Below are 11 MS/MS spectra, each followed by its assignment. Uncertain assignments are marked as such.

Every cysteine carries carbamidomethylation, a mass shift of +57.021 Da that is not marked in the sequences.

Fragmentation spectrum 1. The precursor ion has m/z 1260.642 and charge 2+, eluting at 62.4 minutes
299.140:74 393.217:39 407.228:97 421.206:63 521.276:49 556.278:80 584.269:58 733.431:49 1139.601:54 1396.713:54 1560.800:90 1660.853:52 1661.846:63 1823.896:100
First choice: YYSGLIYTYSGLFCVVINPYK, probability 0.90
Mods: only the fixed ones; Molecular formula: C122H174N24O32S
Annotated peaks: 1823.896: y15, 407.228: y3, 556.278: a5, 299.140: a2, 1661.846: y14 iso1, 421.206: YSGL internal, 584.269: b5, 1139.601: y9, 1396.713: y12, 1660.853: y14, 521.276: y4, 733.431: y6

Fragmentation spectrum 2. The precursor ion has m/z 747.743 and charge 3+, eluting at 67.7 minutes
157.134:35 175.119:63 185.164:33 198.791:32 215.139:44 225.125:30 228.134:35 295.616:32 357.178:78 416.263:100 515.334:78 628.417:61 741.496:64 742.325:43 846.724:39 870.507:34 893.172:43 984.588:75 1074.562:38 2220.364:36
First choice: ELNIVAVLNCMNELLVLQR, probability 0.90
Mods: only the fixed ones; Molecular formula: C97H169N27O29S2; Protein match: Afadin- and alpha-actinin-binding protein (SSX2IP, Q9Y2D8)
Annotated peaks: 416.263: y3, 357.178: b3, 515.334: y4, 984.588: y8, 741.496: y6, 175.119: y1, 628.417: y5, 215.139: a2, 228.134: LN internal, 225.125: b2-H2O

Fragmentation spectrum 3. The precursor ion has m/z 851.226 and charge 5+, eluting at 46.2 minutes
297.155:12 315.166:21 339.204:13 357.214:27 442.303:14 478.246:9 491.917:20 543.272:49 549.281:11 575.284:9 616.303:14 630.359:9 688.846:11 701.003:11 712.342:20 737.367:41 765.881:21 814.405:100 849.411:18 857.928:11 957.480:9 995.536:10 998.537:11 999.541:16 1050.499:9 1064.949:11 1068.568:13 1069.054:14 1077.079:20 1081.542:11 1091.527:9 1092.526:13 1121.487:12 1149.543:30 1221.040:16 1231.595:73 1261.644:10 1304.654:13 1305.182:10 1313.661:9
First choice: NSLLASYIHYVFRLPNTYPNSSSPGPGGLGGSVHYATMAR, probability 0.90
Mods: none; Molecular formula: C191H287N53O56S; Protein match: Dedicator of cytokinesis protein 7 (DOCK7, Q96N67)
Annotated peaks: 814.405: y17++, 543.272: y17+++, 737.367: y15++, 1149.543: y11, 315.166: b3, 765.881: y16++, 491.917: y15+++, 712.342: y6, 1077.079: b18++, 849.411: y7, 999.541: b9, 1068.568: b18-NH3++, 1092.526: y10, 1304.654: b23-NH3++, 297.155: b3-H2O, 857.928: y18++, 549.281: y5, 688.846: y14++, 1261.644: b11, 995.536: b17++, 575.284: y11++, 478.246: y4, 1050.499: y22++

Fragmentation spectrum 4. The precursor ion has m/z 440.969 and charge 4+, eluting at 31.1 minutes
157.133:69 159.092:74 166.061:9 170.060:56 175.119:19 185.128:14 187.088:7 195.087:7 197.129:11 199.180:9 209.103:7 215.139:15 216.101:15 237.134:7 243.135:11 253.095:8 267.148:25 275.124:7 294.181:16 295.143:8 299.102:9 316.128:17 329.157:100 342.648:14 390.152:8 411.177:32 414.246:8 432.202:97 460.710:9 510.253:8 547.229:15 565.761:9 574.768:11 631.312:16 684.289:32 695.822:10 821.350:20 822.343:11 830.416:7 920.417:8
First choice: ALWEIEVVHHDPCR, probability 0.99
Mods: only the fixed ones; Molecular formula: C78H117N23O22S; Protein match: Inositol 1,4,5-trisphosphate-gated calcium channel ITPR2 (ITPR2, Q14571)
Annotated peaks: 432.202: y3, 159.092: immonium W, 157.133: a2, 411.177: y6++, 684.289: y5, 821.350: y6, 175.119: y1, 316.128: WE internal, 631.312: y10++, 547.229: y4, 215.139: EI-CO internal, 185.128: b2, 342.648: y5++, 574.768: y9++, 243.135: EI internal, 460.710: y7++, 565.761: y9-H2O++, 920.417: y7, 253.095: HD internal, 390.152: HHD internal, 237.134: VH internal, 275.124: HH internal

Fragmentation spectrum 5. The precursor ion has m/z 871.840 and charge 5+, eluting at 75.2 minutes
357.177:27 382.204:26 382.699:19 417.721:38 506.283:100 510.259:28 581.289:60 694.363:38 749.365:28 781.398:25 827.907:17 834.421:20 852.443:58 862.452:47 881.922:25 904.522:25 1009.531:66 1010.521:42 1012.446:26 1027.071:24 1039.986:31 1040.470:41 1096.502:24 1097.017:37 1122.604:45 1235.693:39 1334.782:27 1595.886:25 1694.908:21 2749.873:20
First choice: HAGLMALSAIGEGCHQQMEGILNEIVNFVLLFLQDPHPR, probability 0.90
Mods: only the fixed ones; Molecular formula: C193H304N54O55S3; Protein match: Importin-5 (IPO5, O00410)
Annotated peaks: 506.283: y4, 1009.531: y8, 581.289: b6, 852.443: b9, 862.452: y7, 1122.604: y9, 1235.693: y10, 694.363: b7, 417.721: b9-H2O++, 510.259: b5, 749.365: y6, 1334.782: y11, 357.177: LNE internal, 382.204: b8-H2O++, 781.398: b8, 1595.886: y13, 904.522: y15++, 1096.502: b21++, 1694.908: y14, 834.421: b9-H2O

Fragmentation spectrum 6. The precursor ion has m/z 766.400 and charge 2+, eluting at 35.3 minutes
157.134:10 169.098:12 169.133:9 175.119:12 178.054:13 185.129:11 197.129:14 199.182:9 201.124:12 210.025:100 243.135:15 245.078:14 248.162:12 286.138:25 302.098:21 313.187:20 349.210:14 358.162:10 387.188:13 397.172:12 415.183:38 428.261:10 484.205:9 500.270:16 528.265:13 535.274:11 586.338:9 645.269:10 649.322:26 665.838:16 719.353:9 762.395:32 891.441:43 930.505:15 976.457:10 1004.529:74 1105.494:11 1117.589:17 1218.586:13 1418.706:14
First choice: IGDEILEINGETTK, probability 0.99
Mods: none; Molecular formula: C65H110N16O26; Protein match: Membrane-associated guanylate kinase, WW and PDZ domain-containing protein 1 (MAGI1, Q96QZ7)
Annotated peaks: 1004.529: y9, 891.441: y8, 415.183: b4, 762.395: y7, 649.322: y6, 286.138: b3, 302.098: GDE internal, 500.270: a5, 243.135: EI internal, 245.078: DE internal, 1418.706: y13, 349.210: y3, 528.265: b5, 387.188: a4, 397.172: b4-H2O, 248.162: y2, 535.274: y5, 358.162: DEI internal

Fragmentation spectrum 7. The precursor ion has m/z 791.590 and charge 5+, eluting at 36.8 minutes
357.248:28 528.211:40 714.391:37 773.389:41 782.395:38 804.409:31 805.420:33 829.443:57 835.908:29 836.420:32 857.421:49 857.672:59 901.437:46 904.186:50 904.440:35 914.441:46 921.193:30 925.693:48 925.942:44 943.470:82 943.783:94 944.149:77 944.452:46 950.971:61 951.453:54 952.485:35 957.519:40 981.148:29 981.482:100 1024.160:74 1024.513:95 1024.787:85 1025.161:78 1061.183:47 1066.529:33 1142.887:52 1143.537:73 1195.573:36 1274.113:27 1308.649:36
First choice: LAASGEGGLQELSGHFENQKVMYGFCSVKDSQAALPK, probability 0.90
Mods: only the fixed ones; Molecular formula: C172H269N47O56S2; Protein match: Drebrin (DBN1, Q16643)
Annotated peaks: 943.470: y25+++, 1024.160: y27+++, 950.971: y17++, 829.443: y8, 914.441: y24+++, 901.437: y16++, 957.519: y9, 1195.573: b13-H2O, 835.908: y15++, 981.148: y26+++, 357.248: y3, 1274.113: y22++

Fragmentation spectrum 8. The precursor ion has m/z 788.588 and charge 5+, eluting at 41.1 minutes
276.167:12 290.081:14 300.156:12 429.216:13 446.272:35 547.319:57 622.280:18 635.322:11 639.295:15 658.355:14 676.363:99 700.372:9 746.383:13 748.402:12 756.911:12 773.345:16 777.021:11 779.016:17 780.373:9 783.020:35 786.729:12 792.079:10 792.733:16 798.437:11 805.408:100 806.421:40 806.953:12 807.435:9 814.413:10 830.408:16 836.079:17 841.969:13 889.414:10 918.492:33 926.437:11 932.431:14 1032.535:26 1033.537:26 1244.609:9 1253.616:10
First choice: QMELHPDKPPILLVAGKDDMEM[+15.9949]CELNLEETGLTR, probability 0.55; else QMELHPDKPPILLVAGKDDM[+15.9949]EMCELNLEETGLTR, probability 0.35
The site of the modification is ambiguous.
Protein match: Unconventional myosin-VI (MYO6, Q9UM54)
Annotated peaks (top candidate): 805.408: y7, 676.363: y6, 547.319: y5, 446.272: y4, 918.492: y8, 1033.537: y9 iso1, 1032.535: y9, 639.295: b5, 658.355: y6-H2O, 290.081: CE internal, 841.969: b15++, 276.167: y2, 786.729: b21+++, 748.402: b13-NH3++, 756.911: b13++, 635.322: b11-NH3++, 700.372: b12++, 1244.609: b22-NH3++

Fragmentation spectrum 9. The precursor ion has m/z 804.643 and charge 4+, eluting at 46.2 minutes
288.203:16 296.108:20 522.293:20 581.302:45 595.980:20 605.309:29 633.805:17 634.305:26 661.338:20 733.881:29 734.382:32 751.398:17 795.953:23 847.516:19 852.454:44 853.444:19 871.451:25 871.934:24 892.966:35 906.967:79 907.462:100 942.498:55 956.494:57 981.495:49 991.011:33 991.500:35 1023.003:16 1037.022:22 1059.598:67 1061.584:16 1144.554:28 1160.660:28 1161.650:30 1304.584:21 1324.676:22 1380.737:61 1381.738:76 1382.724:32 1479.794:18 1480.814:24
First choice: NIRDDEGFIIRHFAGAVCYETTQFVEK, probability 0.90
Mods: only the fixed ones; Molecular formula: C143H215N39O44S; Protein match: Unconventional myosin-VI (MYO6, Q9UM54)
Annotated peaks: 907.462: b16++ iso1, 906.967: b16++, 956.494: b17++, 981.495: y8, 581.302: b15+++, 852.454: y7, 734.382: y6-NH3, 733.881: b12++, 1144.554: y9, 871.451: b15++, 1304.584: y10, 522.293: y4, 751.398: y6

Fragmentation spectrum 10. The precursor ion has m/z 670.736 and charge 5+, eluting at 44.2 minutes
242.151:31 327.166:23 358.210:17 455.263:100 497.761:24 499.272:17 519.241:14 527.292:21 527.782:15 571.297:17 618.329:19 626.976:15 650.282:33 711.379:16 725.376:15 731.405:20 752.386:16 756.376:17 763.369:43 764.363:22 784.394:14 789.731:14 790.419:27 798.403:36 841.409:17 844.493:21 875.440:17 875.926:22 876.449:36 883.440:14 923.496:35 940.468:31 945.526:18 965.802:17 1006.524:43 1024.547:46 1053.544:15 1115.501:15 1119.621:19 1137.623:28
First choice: NVLESYYNHLWTNHPLGGSWHLLYPPNK, probability 0.60; else anything else, probability 0.40
Annotated peaks: 455.263: y4, 844.493: y7, 731.405: y6, 618.329: y5, 965.802: b24+++, 358.210: y3, 789.731: y20+++

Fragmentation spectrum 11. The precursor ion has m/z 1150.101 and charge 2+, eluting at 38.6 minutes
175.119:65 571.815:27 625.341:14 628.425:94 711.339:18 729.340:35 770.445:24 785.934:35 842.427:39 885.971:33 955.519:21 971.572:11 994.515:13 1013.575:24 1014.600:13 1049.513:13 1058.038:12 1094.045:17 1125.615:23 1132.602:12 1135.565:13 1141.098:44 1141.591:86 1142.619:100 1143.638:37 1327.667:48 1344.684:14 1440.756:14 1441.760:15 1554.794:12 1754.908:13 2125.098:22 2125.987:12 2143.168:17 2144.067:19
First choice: IAQSEAELISDEAQADLALRR, probability 0.90
Mods: none; Molecular formula: C96H163N29O36; Protein match: Unconventional myosin-VI (MYO6, Q9UM54)
Annotated peaks: 1142.619: y10, 628.425: y5, 1141.591: precursor-NH3++, 175.119: y1, 1327.667: y12-NH3, 1141.098: precursor-H2O++, 842.427: b8, 729.340: b7, 785.934: y14++, 885.971: y16++, 571.815: y10++, 1013.575: y9, 2125.098: b20, 955.519: b9, 711.339: b7-H2O, 1441.760: y13-NH3 iso1, 1440.756: y13-NH3, 1344.684: y12, 1049.513: y19-NH3++, 1058.038: y19++

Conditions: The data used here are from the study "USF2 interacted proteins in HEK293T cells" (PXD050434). The sample analysed here came from Homo sapiens. Experimental condition: strain: HEK293T; material: cells; genotype: overexpression of GFP-USF2; treatment: GFP-Trap pull-down (bait GFP-USF2); extract: GFP-Trap eluate. The enzyme used for digestion was trypsin. The peptide ions were fragmented by HCD; the mass spectrometer was Orbitrap Exploris 240.